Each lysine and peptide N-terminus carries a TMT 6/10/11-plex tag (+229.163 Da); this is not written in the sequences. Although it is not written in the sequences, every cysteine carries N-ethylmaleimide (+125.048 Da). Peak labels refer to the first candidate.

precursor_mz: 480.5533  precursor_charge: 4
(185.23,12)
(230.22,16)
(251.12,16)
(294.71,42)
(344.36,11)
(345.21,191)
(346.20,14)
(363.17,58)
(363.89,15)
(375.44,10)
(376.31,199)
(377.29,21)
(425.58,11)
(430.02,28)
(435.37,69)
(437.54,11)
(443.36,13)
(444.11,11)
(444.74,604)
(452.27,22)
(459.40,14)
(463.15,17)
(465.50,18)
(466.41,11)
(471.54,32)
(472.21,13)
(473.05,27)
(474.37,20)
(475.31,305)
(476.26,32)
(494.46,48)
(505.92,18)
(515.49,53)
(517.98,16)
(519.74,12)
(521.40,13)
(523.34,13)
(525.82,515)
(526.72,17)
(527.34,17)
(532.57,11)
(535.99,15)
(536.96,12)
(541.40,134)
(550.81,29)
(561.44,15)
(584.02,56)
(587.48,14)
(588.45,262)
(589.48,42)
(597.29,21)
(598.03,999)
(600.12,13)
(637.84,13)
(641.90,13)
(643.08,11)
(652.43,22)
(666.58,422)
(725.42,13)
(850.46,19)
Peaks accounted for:
376.31,y1
475.31,y2
588.45,y3
363.17,y4++
525.82,y12+++
345.21,b1
541.40,b8++
598.03,b9++
444.74,y10+++ or b10+++
666.58,y10++ or b10++
377.29,y1 13C
476.26,y2 13C
589.48,y3 13C
Peptide call: DSRPLSPVLHLVK, probability 99%
Modified residues: only the fixed ones | Formula: C82[13C]8H153N21[15N]2O22 | Error: +3.7 ppm | Explained intensity: 80% | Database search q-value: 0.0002 | Protein's organism: Mus musculus | Neutral mass: 1918.184 Da

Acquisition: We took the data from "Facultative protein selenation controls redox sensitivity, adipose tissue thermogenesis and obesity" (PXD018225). Sample species: Mus musculus. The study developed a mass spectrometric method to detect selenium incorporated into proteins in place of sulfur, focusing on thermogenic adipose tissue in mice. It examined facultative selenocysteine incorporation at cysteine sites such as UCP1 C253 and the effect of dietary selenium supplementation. The protease here was trypsin. Spectra were acquired by CID fragmentation; the instrument was LTQ Orbitrap Velos. Low-resolution MS/MS; allow 0.5 m/z on fragment masses.